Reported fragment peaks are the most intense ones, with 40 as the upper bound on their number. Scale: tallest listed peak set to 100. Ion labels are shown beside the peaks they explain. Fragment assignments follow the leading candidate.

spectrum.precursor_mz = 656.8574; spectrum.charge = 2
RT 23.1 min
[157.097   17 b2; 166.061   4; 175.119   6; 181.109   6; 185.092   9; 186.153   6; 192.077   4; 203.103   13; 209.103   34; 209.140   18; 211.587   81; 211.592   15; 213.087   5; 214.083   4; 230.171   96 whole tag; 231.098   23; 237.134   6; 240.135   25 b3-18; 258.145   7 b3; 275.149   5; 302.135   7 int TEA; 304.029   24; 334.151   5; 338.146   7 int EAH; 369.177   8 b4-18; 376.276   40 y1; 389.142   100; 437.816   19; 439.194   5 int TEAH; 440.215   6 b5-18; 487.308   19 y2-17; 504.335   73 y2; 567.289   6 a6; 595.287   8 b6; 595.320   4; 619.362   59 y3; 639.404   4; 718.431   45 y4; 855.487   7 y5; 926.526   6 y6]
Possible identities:
#1 GVTEAHVDQK[TMT6plex]: firm
Mods: a TMT 6/10/11-plex tag on K10; Calculated monoisotopic mass: 1311.6986 Da; Bond coverage: 8 of 9; Measured neutral mass: 1311.700 Da; Residues the ladder does not order: G1-V2

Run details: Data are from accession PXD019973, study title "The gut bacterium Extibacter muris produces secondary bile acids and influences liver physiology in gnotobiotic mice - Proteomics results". The sample is from Mus musculus. The peptides come from proteins digested with trypsin. Instrument | Q Exactive HF.